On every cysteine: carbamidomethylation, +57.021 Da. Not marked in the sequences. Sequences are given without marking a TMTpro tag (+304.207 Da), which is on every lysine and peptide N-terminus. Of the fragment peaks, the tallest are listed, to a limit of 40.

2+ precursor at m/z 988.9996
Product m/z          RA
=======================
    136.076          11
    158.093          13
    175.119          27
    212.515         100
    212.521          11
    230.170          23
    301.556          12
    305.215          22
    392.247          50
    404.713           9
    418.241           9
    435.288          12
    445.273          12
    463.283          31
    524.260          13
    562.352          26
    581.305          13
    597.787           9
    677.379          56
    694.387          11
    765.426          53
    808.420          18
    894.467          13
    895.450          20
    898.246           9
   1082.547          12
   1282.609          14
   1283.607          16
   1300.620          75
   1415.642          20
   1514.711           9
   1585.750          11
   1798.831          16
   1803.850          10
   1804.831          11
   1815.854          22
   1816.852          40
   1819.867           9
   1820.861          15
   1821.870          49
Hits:
* SAVDMSSTEALYAATR (99%)
Modifications: only the fixed ones
Calculated mass: 1975.9845 Da
Error: +0.1 ppm
Matched intensity: 61%
Backbone bonds with an ion: 12 of 15
Protein match: Glutamyl-tRNA(Gln) amidotransferase subunit A, mitochondrial (Qrsl1, Q5FWT5)
Residues: 347-362
Protein's organism: Rattus norvegicus
Fragment assignments: 175.119: y1; 418.241: y4; 581.305: y5; 694.387: y6; 765.426: y7; 894.467: y8; 1082.547: y10; 1300.620: y12; 1415.642: y13; 1514.711: y14; 1585.750: y15; 392.247: b1; 463.283: b2; 562.352: b3; 677.379: b4; 808.420: b5; 895.450: b6; 1283.607: b10; 158.093: y1-17; 1282.609: y12-18; 445.273: b2-18; 435.288: a2; 136.076: Y immonium; 305.215: cleaved tag

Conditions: Sample source (organism): Rattus norvegicus. Experimental condition: material: whole brain. The protease used was trypsin. Data were collected with HCD fragmentation on Orbitrap Fusion.